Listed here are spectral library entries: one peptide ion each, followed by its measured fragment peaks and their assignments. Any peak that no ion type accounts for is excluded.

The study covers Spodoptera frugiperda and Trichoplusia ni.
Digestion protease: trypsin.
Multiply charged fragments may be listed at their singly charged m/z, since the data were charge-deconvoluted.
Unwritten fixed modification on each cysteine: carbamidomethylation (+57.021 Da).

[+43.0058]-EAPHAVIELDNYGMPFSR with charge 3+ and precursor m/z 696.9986
[120.081,5] [imm. F]
[136.076,36] [imm. Y]
[173.056,11] [b1]
[175.119,5] [y1]
[185.165,10] [int VI-CO]
[213.160,5] [int VI]
[253.641,5] [y4^2]
[306.157,4] [int APH]
[478.203,5] [b4]
[489.248,4] [y4-NH3]
[506.273,84] [y4]
[549.244,13] [b5]
[637.313,6] [y5]
[648.311,29] [b6]
[694.334,100] [y6]
[761.396,19] [b7]
[857.394,21] [y7]
[890.440,41] [b8]
[971.440,8] [y8]
[1118.553,18] [b10]
[1232.580,5] [b11]
Reliability: fairly confident, 90%

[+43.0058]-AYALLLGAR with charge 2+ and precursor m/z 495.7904
[136.076,87] [imm. Y]
[158.093,2] [y1-NH3]
[175.119,9] [y1]
[207.113,20] [int YA-CO]
[235.107,20] [int YA]
[246.156,8] [y2]
[278.114,75] [b2]
[286.151,8] [y3-NH3]
[298.213,2] [int ALL]
[303.178,47] [y3]
[349.151,91] [b3]
[399.235,3] [y4-NH3]
[416.262,62] [y4]
[462.235,34] [b4]
[529.345,93] [y5]
[642.430,99] [y6]
[713.467,100] [y7]
[876.535,34] [y8]
Reliability: fairly confident, 90%

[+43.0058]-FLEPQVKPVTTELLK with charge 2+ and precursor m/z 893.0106
[120.081,2] [imm. F]
[129.102,6] [y1-H2O]
[147.113,8] [y1]
[163.087,9] [a1]
[191.082,20] [b1]
[215.139,2] [int LE-CO]
[226.119,18] [int PQ]
[243.134,6] [int LE]
[260.197,7] [y2]
[304.166,22] [b2]
[325.187,11] [int PQV]
[373.281,2] [y3]
[433.207,2] [b3]
[453.282,5] [int PQVK]
[649.401,2] [int PQVKPV]
[704.417,2] [y6]
[732.427,5] [y13-H2O^2]
[882.530,4] [y8-H2O]
[900.542,40] [y8]
[1028.636,16] [y9]
[1127.705,11] [y10]
[1352.821,100] [y12]
[1481.847,2] [y13]
Reliability: fairly confident, 90%

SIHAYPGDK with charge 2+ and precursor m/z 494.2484
[129.102,18] [y1-H2O]
[147.113,11] [y1]
[173.128,14] [a2]
[409.224,14] [b4]
[416.216,42] [y4]
[450.743,16] [y8^2]
[650.319,24] [y6]
[787.373,100] [y7]
Reliability: confident, 99%